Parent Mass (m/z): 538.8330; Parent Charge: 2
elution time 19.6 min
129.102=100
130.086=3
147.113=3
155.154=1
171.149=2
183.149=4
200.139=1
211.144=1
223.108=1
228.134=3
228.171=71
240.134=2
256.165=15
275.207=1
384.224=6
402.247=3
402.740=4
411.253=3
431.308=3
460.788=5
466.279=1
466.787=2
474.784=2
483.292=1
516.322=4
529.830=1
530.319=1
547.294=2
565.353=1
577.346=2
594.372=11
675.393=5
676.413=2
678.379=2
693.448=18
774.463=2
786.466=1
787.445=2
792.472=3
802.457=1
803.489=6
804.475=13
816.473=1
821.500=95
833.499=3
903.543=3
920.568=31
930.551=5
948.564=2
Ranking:
#1 [Carbamidomethyl]-VVQVYRKK | 70%
Neutral mass: 1075.651 Da
Assignments:
| m/z | ion |
|---|---|
| 129.102 | a1 |
| 130.086 | y1-NH3 |
| 147.113 | y1 |
| 200.139 | int. VQ-CO |
| 228.134 | int. VQ |
| 228.171 | a2 |
| 256.165 | b2 |
| 275.207 | y2 |
| 384.224 | b3 |
| 402.740 | y6-NH3++ |
| 411.253 | y6++ |
| 431.308 | y3 |
| 460.788 | y7++ |
| 483.292 | b4 |
| 529.830 | precursor-H2O++ |
| 530.319 | precursor-NH3++ |
| 547.294 | int. QVYR |
| 577.346 | y4-NH3 |
| 594.372 | y4 |
| 676.413 | y5-NH3 |
| 774.463 | a6 |
| 802.457 | b6 |
| 804.475 | y6-NH3 |
| 821.500 | y6 |
| 903.543 | y7-NH3 |
| 920.568 | y7 |
| 930.551 | b7 |

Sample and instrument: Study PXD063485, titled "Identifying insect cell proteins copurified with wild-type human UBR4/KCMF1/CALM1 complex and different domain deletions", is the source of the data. Taxonomy: Trichoplusia ni. Sample conditions: strain: High Five cells; material: purified recombinant human UBR4/KCMF1/CALM1 complex with copurified insect proteins; extract: HisTrap affinity and size-exclusion purification. Proteolysis was carried out with trypsin. MS2 spectra: HCD, acquired on Orbitrap Exploris 480.